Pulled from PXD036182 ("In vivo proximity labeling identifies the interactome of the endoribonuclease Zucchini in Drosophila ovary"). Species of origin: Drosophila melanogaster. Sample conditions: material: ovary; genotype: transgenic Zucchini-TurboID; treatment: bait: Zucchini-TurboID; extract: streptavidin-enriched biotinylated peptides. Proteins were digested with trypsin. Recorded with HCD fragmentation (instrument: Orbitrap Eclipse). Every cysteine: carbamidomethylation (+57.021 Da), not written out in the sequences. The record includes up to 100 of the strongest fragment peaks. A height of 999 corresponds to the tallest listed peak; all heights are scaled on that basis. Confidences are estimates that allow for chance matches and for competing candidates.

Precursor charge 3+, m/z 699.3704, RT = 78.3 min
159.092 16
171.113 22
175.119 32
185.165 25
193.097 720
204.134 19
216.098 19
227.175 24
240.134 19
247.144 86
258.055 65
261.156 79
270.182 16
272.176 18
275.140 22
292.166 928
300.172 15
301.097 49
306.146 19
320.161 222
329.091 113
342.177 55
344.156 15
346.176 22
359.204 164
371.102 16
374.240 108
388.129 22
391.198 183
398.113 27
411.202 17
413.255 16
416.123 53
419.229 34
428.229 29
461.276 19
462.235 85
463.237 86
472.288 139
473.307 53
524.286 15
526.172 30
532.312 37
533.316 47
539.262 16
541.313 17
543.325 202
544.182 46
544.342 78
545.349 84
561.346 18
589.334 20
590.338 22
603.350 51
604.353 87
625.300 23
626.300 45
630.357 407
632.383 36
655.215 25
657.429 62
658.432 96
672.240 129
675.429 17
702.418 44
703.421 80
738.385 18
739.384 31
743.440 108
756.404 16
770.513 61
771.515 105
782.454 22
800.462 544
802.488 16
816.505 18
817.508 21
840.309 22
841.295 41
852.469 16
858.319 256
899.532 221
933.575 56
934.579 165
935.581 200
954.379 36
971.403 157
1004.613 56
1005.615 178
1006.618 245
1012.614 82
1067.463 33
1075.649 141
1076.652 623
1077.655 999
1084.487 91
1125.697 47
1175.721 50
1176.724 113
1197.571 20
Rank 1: CN[-17.0265]ASQQWLLLVGISALPSR (confidence 75%)
Observed mass: 2095.089 Da
Interpreted peaks:
159.09: immonium W
175.12: y1
258.06: b2
270.18: int LVG
301.10: a3
329.09: b3
342.18: y3-NH3
344.16: int SQQ
359.20: y3
388.13: a4
398.11: b4-H2O
413.26: int WLL
416.12: b4
428.23: int QWL
472.29: y4
526.17: b5-H2O
541.31: int QWLL
543.33: y5
544.18: b5
630.36: y6
655.22: b6-NH3
672.24: b6
743.44: y7
782.45: y8-H2O
800.46: y8
840.31: b7-H2O
841.30: b7-NH3
858.32: b7
899.53: y9
954.38: b8-NH3
971.40: b8
1012.61: y10
1067.46: b9-NH3
1084.49: b9
1125.70: y11
1197.57: b10